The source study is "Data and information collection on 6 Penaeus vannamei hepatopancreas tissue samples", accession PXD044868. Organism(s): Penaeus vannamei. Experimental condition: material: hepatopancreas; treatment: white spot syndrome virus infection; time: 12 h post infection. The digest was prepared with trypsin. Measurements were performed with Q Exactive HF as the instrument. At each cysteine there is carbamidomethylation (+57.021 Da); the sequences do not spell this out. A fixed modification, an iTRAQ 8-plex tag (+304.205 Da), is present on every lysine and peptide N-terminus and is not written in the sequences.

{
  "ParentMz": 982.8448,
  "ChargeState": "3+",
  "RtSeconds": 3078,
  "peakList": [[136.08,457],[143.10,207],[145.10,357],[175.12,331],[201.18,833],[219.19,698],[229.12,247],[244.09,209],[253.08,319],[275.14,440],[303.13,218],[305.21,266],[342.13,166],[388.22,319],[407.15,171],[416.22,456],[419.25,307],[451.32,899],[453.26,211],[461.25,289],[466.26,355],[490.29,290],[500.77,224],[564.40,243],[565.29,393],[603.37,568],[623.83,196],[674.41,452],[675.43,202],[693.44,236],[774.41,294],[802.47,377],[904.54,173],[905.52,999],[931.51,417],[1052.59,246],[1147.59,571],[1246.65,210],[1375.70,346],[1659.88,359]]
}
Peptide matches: {"NALAQESEVELYNEFPDQ[Deamidated]IK": "99%"}
PTMs: deamidation on Q18; Precursor error: +0.2 ppm; Explained intensity: 52%; Backbone bonds with an ion: 14 of 19; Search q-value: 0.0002; Neutral mass: 2945.513 Da
Matched peaks: y1 +K 451.32; y2 +I 564.40; y3 +Q[Deamidated] 693.44; y5 +PD 905.52; y5^2 453.26; y6 +F 1052.59; b1 +N 419.25; b2 +A 490.29; b3 +L 603.37; b4 +A 674.41; b5 +Q 802.47; b6 +E 931.51; b8 +SE 1147.59; b9 +V 1246.65; b10 +E 1375.70; EV internal 229.12; NE internal 244.09; PDQ[Deamidated] internal 342.13; YNE internal 407.15; Y immonium 136.08